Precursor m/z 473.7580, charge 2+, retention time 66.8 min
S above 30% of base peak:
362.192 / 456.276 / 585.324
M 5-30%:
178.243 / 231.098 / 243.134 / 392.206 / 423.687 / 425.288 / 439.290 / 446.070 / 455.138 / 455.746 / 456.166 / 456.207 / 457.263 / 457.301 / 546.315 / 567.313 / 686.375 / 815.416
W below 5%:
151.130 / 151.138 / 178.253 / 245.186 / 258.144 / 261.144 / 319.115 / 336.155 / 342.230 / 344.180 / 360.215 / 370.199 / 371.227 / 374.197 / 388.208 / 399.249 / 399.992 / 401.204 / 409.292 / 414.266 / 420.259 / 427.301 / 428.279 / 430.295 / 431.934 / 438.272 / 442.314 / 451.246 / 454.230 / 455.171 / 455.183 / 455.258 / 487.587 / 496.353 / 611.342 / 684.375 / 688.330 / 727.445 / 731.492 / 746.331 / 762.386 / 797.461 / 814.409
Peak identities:
- y2 +EL, 261.144
- y3 +T, 362.192
- y5 +AL, 546.315
- y7 +SE, 762.386
- b4, 401.204
- b6 +AL, 585.324
- b7 +T, 686.375
- b8 +E, 815.416
- y2-H2O, 243.134
- y3-H2O, 344.180
- y4-H2O, 457.263
- b5-H2O, 454.230
- b6-H2O, 567.313
- internal-TE, 231.098
Interpretation: ALSEALTEL (confidence 0.98)
PTMs: none | Molecular formula: C41H71N9O16 | Precursor mass error: -0.5 ppm | Explained intensity: 52% | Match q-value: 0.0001 | Organism: Homo sapiens | Observed mass: 945.501 Da | Order not shown by the fragments: A1-L2, S3-E4, A5-L6

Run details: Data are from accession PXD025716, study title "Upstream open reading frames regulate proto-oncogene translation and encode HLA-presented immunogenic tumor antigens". Origin (species): Homo sapiens. Digestion: none; peptides measured without protease treatment. Fragmentation method: CID.